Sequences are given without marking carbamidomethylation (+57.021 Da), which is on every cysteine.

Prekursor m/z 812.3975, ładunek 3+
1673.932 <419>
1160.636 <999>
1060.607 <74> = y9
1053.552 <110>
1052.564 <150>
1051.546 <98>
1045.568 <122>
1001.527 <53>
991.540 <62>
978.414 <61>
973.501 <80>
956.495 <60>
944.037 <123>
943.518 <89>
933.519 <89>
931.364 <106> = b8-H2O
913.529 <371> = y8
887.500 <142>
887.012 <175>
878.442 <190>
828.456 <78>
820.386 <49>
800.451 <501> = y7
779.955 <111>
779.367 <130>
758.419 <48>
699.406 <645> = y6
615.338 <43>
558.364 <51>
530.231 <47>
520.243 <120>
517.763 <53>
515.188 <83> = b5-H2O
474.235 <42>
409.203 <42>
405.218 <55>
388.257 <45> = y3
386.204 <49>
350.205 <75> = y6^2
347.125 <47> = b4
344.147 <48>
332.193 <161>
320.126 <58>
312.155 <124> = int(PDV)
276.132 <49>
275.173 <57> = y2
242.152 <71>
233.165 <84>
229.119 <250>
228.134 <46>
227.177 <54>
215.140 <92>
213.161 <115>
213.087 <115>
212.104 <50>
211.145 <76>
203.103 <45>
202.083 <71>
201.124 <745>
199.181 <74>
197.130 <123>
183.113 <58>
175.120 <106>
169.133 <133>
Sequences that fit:
#1 GSDSWWTEPVETFLTPDVLQK: 0.90
Molecular formula: C112H163N25O36 | Calculated mass: 2434.1693 Da | Bond coverage: 7 of 20 | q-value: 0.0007 | Order taken from the database: G1-S4, W5-T12, P16-V18, Q20-K21

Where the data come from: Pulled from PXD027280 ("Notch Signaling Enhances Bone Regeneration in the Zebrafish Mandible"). The sample is from Danio rerio. Peptides were produced with trypsin as the protease. Data acquired on Q Exactive HF. These are deconvoluted peaks, so an ion of higher charge, the precursor included, can appear at its 1+ m/z.